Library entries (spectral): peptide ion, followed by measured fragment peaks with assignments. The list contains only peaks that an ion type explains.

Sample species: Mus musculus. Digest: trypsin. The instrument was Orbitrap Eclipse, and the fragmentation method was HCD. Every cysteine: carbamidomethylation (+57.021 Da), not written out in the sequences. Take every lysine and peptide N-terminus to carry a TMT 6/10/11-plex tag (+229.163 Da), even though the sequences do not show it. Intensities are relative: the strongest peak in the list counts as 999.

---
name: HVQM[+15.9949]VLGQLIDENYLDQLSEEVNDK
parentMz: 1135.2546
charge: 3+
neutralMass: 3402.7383
m_z: [230.170, 376.276, 371.199, 420.734, 367.229, 594.356, 466.297, 605.345, 1049.529, 840.459, 297.682, 299.171, 776.461, 136.076, 677.392, 110.071, 491.302, 570.317, 741.391, 704.413, 569.815, 244.093, 1138.622, 889.546, 953.541, 339.234, 1074.625, 1162.613, 962.498, 626.358, 477.276, 946.565, 245.076, 229.118, 217.082, 833.456, 812.462, 1010.563, 407.156, 359.119, 186.087]
ab: [999, 793, 387, 278, 237, 181, 180, 178, 168, 154, 132, 131, 130, 129, 129, 126, 125, 122, 121, 120, 105, 103, 88, 83, 80, 78, 77, 74, 73, 73, 72, 72, 71, 71, 71, 69, 64, 64, 61, 59, 59]
annotation: ["tag ion", "y1", "b4++", "b5++", "b1", "b3", "b2", "y3", "y7", "b5", "b3++", "internal LGQ", "b5-CH4SO", "immonium Y", "b4-CH4SO", "immonium H", "y2", "b8++ isotope", "b4", "y4", "b8++", "internal EN", "b8", "b6-CH4SO", "b6", "a1", "b8-CH4SO", "y8", "y6", "b9++", "b6++", "b7-CH4SO", "internal DE", "internal ID", "internal SE", "y5", "a5", "b7", "internal ENY", "internal DEN", "internal GQ"]
Reliability: high

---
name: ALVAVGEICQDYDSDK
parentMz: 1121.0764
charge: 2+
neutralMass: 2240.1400
m_z: [230.170, 301.207, 414.291, 513.359, 376.275, 584.396, 273.212, 386.296, 578.333, 485.364, 683.464, 869.526, 740.485, 856.422, 404.123, 136.076, 556.401, 693.360, 133.043, 491.302, 841.533, 171.113, 187.071, 284.196, 289.096, 213.160, 971.446, 274.122, 286.139, 300.155, 357.177, 655.469, 228.134, 1259.538, 185.165]
ab: [999, 611, 596, 398, 309, 301, 279, 166, 136, 109, 60, 57, 51, 47, 46, 38, 38, 34, 33, 30, 28, 26, 25, 24, 22, 21, 20, 20, 19, 19, 18, 17, 17, 17, 16]
annotation: ["tag ion", "b1", "b2", "b3", "y1", "b4", "a1", "a2", "y3", "a3", "b5", "b7", "b6", "y5", "internal CQD", "immonium Y", "a4", "y4", "immonium C(cam)", "y2", "a7", "internal VA", "internal GE", "internal LVA", "internal CQ", "internal LV", "y6", "internal IC", "internal VGE", "internal GEI", "internal AVGE", "a5", "internal AVG", "y8", "internal LV-CO"]
Reliability: high

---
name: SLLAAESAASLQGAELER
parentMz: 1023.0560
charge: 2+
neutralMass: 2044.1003
m_z: [230.170, 317.202, 430.286, 543.370, 614.407, 175.119, 402.291, 289.207, 685.444, 515.375, 417.245, 1231.624, 814.486, 901.517, 1502.738, 158.092, 1431.703, 201.087, 412.275, 674.346, 883.506, 258.108, 287.135, 243.134, 1043.592, 230.113, 972.553, 212.103, 954.543, 173.128, 1073.557, 1615.821, 1144.594, 215.139, 240.098, 257.124, 304.161, 1002.519, 915.487, 1130.623, 1112.613, 201.123]
ab: [999, 760, 626, 470, 389, 367, 364, 298, 192, 155, 142, 134, 125, 103, 98, 96, 94, 88, 86, 81, 77, 69, 68, 67, 62, 60, 59, 55, 53, 53, 53, 52, 52, 52, 48, 48, 47, 47, 46, 44, 44, 43]
annotation: ["tag ion", "b1", "b2", "b3", "b4", "y1", "a2", "a1", "b5", "a3", "y3", "y12", "b6", "b7", "y15", "y1-NH3", "y14", "internal AE", "b2-H2O", "y6", "b7-H2O", "internal GAE", "y2-NH3", "internal EL", "b9", "internal SAA", "b8", "internal SAA-H2O", "b8-H2O", "internal SL-CO", "y10", "y16", "y11", "internal EL-CO", "internal GAE-H2O", "internal QGA", "y2", "y9", "y8", "b10", "b10-H2O", "internal SL"]
Reliability: high

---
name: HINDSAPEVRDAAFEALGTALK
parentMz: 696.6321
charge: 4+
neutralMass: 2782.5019
m_z: [376.276, 489.360, 230.170, 941.468, 976.986, 803.412, 718.466, 560.397, 876.946, 120.081, 367.229, 709.383, 110.071, 867.451, 700.455, 389.706, 480.313, 661.445, 355.195, 732.376, 767.894, 398.711, 796.414, 1062.039, 1093.547, 297.681, 350.731, 425.225, 339.234, 839.457, 932.958, 594.356]
ab: [999, 898, 863, 813, 446, 390, 330, 318, 288, 283, 276, 261, 257, 223, 211, 173, 140, 131, 120, 100, 89, 85, 82, 72, 69, 68, 66, 63, 62, 57, 56, 54]
annotation: ["y1", "y2", "tag ion", "b15++", "b16++", "b13++", "y5", "y3", "b14++", "immonium F", "b1", "b4", "immonium H", "b6", "y5-H2O", "b5-H2O++", "b2", "y4", "b4++", "b11++", "b12++", "b5++", "b5", "b18++", "b8", "b3++", "y5-H2O++", "b6-H2O++", "a1", "a6", "b15-NH3++", "b3"]
Reliability: high

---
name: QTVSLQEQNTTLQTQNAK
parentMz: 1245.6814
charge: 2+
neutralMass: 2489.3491
m_z: [230.170, 358.228, 459.276, 645.376, 330.234, 558.344, 376.275, 431.281, 447.312, 627.365, 530.349, 886.518, 561.355, 758.460, 441.265, 1015.561, 790.461, 617.381, 689.413, 730.465, 740.449, 173.128, 540.333, 672.387, 258.108, 240.098, 242.150, 201.123, 230.113, 212.103, 858.523, 1143.616, 918.518, 901.496, 243.109, 216.098, 1031.602, 544.328, 386.166]
ab: [999, 562, 552, 414, 289, 286, 251, 182, 147, 145, 144, 141, 138, 120, 90, 85, 82, 73, 70, 70, 70, 67, 62, 58, 58, 53, 52, 50, 50, 48, 42, 39, 38, 35, 34, 31, 28, 24, 24]
annotation: ["tag ion", "b1", "b2", "b4", "a1", "b3", "y1", "a2", "y2", "b4-H2O", "a3", "b6", "y3", "b5", "b2-H2O", "b7", "y5", "a4", "y4", "a5", "b5-H2O", "internal TV-CO", "b3-H2O", "y4-NH3", "internal QE", "internal QE-H2O", "internal LQ", "internal TV", "internal QT", "internal QT-H2O", "a6", "b8", "y6", "y6-NH3", "internal QN", "internal NT", "y7", "y3-NH3", "internal QEQ"]
Reliability: high

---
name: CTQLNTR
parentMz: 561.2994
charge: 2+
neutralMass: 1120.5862
m_z: [230.170, 619.306, 175.119, 732.393, 491.248, 390.201, 846.431, 158.092, 591.311, 631.351, 362.206, 373.183, 276.166, 552.294, 259.140, 112.087, 503.293, 704.395, 601.295]
ab: [999, 290, 249, 162, 120, 120, 95, 89, 83, 79, 78, 72, 51, 51, 48, 46, 34, 32, 32]
annotation: ["tag ion", "b3", "y1", "b4", "b2", "b1", "b5", "y1-NH3", "a3", "y5", "a1", "y3-NH3", "y2", "prec-H2O++", "y2-NH3", "immonium R-NH3", "y4", "a4", "b3-H2O"]
Reliability: high